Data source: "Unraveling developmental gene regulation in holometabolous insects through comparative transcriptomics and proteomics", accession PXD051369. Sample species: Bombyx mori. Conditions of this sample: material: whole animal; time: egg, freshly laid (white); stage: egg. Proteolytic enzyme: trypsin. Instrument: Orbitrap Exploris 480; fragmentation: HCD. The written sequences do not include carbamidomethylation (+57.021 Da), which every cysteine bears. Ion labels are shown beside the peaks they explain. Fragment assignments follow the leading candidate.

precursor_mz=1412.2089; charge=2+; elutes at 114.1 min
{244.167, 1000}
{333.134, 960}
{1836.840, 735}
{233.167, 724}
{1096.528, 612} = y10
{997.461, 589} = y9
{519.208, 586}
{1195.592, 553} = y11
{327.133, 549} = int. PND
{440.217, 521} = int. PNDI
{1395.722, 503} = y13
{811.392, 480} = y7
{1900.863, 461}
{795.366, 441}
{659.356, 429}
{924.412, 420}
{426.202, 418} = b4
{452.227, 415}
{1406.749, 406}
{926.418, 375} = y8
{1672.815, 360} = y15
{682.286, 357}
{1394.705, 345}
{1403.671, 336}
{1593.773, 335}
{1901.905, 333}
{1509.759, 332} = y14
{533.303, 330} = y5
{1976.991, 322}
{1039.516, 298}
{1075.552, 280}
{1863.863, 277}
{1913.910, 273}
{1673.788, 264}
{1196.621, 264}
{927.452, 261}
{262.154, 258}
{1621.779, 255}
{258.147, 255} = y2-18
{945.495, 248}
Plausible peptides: {"VPNDILEEQLYNSIVVADYDSAVEK": 0.90}
Calculated mass: 2822.3862 Da
Share of listed intensity explained: 34%
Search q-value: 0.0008
Observed mass: 2822.403 Da
Order not fixed by the main ion series: V1-D4, I5-L10, S13-I14, Y19-D20, S21-K25